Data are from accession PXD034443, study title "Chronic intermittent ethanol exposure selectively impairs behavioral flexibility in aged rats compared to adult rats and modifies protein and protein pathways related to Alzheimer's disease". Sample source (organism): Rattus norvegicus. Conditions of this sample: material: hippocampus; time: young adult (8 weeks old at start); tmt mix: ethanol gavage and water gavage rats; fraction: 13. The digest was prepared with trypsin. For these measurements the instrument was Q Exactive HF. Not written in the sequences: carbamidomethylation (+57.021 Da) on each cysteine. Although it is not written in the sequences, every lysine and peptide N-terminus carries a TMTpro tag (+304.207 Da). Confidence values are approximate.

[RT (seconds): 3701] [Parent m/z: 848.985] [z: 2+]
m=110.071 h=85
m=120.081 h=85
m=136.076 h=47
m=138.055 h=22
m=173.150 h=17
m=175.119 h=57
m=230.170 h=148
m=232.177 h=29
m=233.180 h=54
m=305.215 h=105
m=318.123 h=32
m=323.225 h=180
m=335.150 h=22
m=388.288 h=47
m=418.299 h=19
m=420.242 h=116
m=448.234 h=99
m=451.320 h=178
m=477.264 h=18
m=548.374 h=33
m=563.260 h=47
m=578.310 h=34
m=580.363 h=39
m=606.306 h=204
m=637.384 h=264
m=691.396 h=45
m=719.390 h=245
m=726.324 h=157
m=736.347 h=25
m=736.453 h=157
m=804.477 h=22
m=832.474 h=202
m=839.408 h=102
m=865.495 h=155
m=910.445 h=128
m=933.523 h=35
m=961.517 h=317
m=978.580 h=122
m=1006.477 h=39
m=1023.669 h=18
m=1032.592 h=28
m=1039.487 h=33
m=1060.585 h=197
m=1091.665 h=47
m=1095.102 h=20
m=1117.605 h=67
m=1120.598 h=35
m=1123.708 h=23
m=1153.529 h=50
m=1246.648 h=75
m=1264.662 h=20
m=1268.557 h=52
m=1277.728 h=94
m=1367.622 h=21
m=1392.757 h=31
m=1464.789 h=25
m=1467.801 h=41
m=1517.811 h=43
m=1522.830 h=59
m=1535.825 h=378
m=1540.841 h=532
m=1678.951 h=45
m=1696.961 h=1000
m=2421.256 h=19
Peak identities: precursor at 1696.961; b6 at 961.517; y3 at 637.384; b4 at 719.390; b3 at 606.306; b5 at 832.474; b7 at 1060.585; y1 at 451.320; y4 at 736.453; y5 at 865.495; y6 at 978.580; b1 at 420.242; whole tag at 305.215; y9 at 1277.728; b9 at 1246.648; b8 at 1117.605; y7 at 1091.665; a4 at 691.396; y2 at 580.363; a6 at 933.523; a3 at 578.310; a7 at 1032.592; a5 at 804.477; b2 at 477.264
Hits:
#1 DGEIIEVGEK (confident, 99%)
Modified residues: only the fixed ones | Calculated monoisotopic mass: 1695.9540 Da | Bond coverage: 9 of 9 | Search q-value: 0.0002 | Precursor neutral mass: 1695.955 Da | Stretches of unproven order: none